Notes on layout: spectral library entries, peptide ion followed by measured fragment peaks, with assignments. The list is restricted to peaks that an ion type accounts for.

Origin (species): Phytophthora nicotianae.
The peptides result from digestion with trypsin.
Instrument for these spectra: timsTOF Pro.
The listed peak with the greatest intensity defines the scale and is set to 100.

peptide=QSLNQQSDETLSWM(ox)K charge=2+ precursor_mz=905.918
443.232 1 b4
480.232 1 y3
554.256 2 b5-NH3
567.261 5 y4
680.348 2 y5
682.322 5 b6-NH3
781.383 2 y6
798.375 2 y13++
1025.465 1 y8
1112.508 3 y9
1240.573 2 y10
1682.760 2 y14
1810.832 100 parent
Conf.: near certain

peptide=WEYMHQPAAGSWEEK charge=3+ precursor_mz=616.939
487.738 8 y9++
522.221 9 b8++
542.759 6 y10-H2O++
591.277 3 y4
620.287 14 y11++
685.805 5 y12++
735.331 17 y6
767.342 9 y13++
806.367 14 y7
858.316 3 b6-NH3
974.446 3 y9
1258.546 3 b11
1516.666 10 y13-NH3
1848.787 100 parent
Conf.: near certain

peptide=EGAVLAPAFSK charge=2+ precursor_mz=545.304
258.112 6 b3
329.182 3 a4
339.168 8 b4-H2O
357.178 6 b4
381.217 4 y3
452.256 7 y4
470.261 2 b5
523.295 6 b6-H2O
549.304 54 y5
602.333 6 y6-H2O
620.341 64 y6
733.427 100 y7
832.501 23 y8
903.535 6 y9
960.546 4 y10
Conf.: near certain

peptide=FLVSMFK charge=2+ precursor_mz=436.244
233.168 4 a2
261.162 3 b2
294.183 6 y2
425.221 3 y3
494.244 2 y4-H2O
512.255 24 y4
593.318 5 y5-H2O
611.325 100 y5
706.390 2 y6-H2O
724.408 45 y6
Conf.: near certain